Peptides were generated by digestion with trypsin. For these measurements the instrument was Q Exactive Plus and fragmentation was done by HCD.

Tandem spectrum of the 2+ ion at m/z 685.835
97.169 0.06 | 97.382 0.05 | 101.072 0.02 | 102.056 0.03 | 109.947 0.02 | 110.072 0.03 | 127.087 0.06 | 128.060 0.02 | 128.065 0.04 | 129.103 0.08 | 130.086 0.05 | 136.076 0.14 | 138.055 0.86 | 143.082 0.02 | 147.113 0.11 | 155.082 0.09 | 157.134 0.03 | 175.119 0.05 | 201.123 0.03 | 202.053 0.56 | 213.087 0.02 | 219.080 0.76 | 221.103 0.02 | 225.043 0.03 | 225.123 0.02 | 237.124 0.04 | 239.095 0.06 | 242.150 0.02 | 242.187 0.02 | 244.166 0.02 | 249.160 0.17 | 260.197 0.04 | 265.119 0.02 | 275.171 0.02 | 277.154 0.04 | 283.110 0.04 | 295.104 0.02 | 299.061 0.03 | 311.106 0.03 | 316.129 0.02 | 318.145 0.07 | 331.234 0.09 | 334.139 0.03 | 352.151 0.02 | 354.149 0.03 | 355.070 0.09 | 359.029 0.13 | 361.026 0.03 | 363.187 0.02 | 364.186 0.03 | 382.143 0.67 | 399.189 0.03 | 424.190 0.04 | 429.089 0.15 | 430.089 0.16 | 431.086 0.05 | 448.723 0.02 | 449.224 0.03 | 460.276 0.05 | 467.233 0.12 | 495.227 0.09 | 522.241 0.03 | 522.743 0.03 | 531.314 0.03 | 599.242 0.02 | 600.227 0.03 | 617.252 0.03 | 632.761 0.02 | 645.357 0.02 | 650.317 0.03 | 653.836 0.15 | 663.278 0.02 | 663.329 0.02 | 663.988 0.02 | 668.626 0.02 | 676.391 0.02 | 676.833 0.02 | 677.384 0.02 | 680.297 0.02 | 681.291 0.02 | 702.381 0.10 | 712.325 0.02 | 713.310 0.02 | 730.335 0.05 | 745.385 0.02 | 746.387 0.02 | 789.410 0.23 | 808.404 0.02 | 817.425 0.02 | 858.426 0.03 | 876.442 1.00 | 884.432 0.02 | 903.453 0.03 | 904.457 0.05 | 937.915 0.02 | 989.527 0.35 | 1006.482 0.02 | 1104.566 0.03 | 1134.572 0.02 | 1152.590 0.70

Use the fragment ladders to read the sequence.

Given a precursor m/z of 685.835 and a charge of 2+, the neutral mass equals 1369.655 Da.

y series, C-terminal residue first, counted from water plus a proton (19.018):
y1 147.113: +128.095 = K
y2 260.197: +113.084 = L/I
y3 331.234: +71.037 = A
y4 460.276: +129.042 = E
y5 531.314: +71.038 = A
y6 645.357: +114.043 = N
y7 702.381: +57.024 = G
y8 789.410: +87.029 = S
y9 876.442: +87.032 = S
y10 989.527: +113.085 = L/I
y11 1152.590: +163.063 = Y
What is left from the last y ion to MH+: 218.07 = perhaps A + M(+15.99), or M + S (order unknown)

With a proton (1.007) as the starting point, the b ladder from the N-terminus reads:
b2 219.080: +218.073 = perhaps A + M(+15.99), or M + S (order unknown)
b3 382.143: +163.063 = Y
b4 495.227: +113.084 = L/I

Partial sequence: <218.073>YLSSGNAEALK. Mass does not tell L from I, so L stands for either.

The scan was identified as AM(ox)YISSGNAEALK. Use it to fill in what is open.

218.073 Da is AM(ox), whose residues add up to 218.073.
Total: 1369.655 Da calculated, 1369.655 Da from the precursor.

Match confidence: very strong
Peak labels: imm. E (102.056), y1-H2O (129.103), y1-NH3 (130.086), imm. Y (136.076), y1 (147.113), b2-CH4SO (155.082), internal IS (201.123), b2 (219.080), y2-H2O (242.187), internal YI-CO (249.160), y2 (260.197), internal YI (277.154), internal M(ox)Y-CO (283.110), internal M(ox)Y (311.106), b3-CH4SO (318.145), y3 (331.234), a3 (354.149), internal YIS (364.186), b3 (382.143), internal M(ox)YI (424.190), y4 (460.276), a4 (467.233), b4 (495.227), y5 (531.314), y6 (645.357), y12²⁺ (650.317), parent-CH4SO²⁺ (653.836), parent-H2O²⁺ (676.833), y7 (702.381), y8 (789.410), y9-H2O (858.426), y9 (876.442), y10 (989.527), y11-H2O (1134.572), y11 (1152.590)